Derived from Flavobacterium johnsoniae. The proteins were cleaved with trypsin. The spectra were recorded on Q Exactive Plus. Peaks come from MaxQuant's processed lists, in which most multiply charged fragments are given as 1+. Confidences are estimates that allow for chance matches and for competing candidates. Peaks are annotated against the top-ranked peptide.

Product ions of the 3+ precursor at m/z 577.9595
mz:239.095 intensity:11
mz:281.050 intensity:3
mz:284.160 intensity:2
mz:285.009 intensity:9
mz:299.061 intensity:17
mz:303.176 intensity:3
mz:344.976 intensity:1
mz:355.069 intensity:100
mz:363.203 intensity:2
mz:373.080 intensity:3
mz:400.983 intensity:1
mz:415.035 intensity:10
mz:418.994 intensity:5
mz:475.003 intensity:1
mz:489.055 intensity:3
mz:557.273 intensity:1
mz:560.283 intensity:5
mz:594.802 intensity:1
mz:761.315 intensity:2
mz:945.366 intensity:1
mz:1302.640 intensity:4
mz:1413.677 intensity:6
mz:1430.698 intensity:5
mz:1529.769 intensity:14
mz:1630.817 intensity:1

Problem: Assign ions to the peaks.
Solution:
m/z 284.16: b3-H2O
m/z 303.18: y2
m/z 594.80: y10(2+)
m/z 761.32: y6
m/z 1302.64: y11
m/z 1413.68: y12-NH3
m/z 1430.70: y12
m/z 1529.77: y13
m/z 1630.82: y14

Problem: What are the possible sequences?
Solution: TTVQNSVLKDNNDQR
Match confidence: high

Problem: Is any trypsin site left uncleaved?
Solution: Yes, 1: after K9.

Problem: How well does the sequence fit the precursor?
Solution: Calculation gives m/z 577.9589, hence an error of +1.1 ppm.

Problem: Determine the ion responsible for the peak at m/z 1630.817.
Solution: For m/z 1630.817, the assignment is y14: the last 14 residues (TVQNSVLKDNNDQR), charge 1+.

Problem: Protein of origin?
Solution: GlcNAc-PI de-N-acetylase (SAMN05444388_11021, A0A1M5SIW9), residues 405 to 419.